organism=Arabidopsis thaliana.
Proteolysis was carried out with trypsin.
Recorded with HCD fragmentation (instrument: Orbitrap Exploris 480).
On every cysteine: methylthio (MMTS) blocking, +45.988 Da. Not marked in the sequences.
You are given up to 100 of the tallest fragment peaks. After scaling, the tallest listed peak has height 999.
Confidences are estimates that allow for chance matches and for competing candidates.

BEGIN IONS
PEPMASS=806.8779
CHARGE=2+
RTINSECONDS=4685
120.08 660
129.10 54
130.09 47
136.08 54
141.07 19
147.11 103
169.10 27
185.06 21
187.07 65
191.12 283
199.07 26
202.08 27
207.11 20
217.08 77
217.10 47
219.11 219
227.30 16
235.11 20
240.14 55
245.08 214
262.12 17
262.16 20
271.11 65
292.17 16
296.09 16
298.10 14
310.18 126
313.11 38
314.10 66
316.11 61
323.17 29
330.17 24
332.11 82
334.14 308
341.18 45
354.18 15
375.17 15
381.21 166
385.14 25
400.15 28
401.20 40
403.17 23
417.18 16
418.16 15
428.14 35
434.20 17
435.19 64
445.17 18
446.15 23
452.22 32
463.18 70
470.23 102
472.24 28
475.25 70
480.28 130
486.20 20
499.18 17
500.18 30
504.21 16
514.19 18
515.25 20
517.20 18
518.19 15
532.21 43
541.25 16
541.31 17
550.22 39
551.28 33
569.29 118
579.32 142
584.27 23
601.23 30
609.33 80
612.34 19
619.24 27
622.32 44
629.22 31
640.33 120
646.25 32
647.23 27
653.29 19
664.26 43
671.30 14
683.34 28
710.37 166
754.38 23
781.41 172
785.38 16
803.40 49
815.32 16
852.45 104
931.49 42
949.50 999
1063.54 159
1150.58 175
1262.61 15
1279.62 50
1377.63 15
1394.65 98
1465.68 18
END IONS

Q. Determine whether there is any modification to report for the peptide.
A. None.

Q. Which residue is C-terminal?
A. K = lysine.

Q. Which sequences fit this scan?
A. FADESNPAATEVAYK
Confidence: near certain
Lower-ranked matches: none found

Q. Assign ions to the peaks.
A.
y(1): 147.11
y(2): 310.18
y(3): 381.21
y(4): 480.28
y(5): 609.33
y(6): 710.37
y(7): 781.41
y(8): 852.45
y(9): 949.50
y(9)++: 475.25
y(10): 1063.54
y(11): 1150.58
y(12): 1279.62
y(13): 1394.65
y(14): 1465.68
b(2): 219.11
b(3): 334.14
b(4): 463.18
b(5): 550.22
b(6): 664.26
y(1)-H2O: 129.10
y(1)-NH3: 130.09
y(2)-H2O: 292.17
y(9)-H2O: 931.49
b(4)-H2O: 445.17
b(5)-H2O: 532.21
b(6)-H2O: 646.25
b(6)-NH3: 647.23
b(8)-NH3: 815.32
a(2): 191.12
a(4): 435.19
internal-PA: 169.10
internal-AD: 187.07
internal-ES-H2O: 199.07
internal-SN: 202.08
internal-AY-CO: 207.11
internal-ES: 217.08
internal-AY: 235.11
internal-PAA: 240.14
internal-DE: 245.08
internal-ADE-H2O: 298.10
internal-DES-H2O: 314.10
internal-ADE: 316.11
internal-TEV: 330.17
internal-DES: 332.11
internal-PAAT: 341.18
internal-NPAA: 354.18
internal-ATEV: 401.20
internal-DESN: 446.15
internal-PAATE: 470.23
internal-PAATEV: 569.29
imm(F): 120.08
imm(Y): 136.08

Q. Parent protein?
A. Methylcrotonoyl-CoA carboxylase subunit alpha, mitochondrial (MCCA, Q42523), residues 487 to 501 (other genes whose proteins hold it: 2).

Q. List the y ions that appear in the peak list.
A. y1, y2, y3, y4, y5, y6, y7, y8, y9, y10, y11, y12, y13 and y14.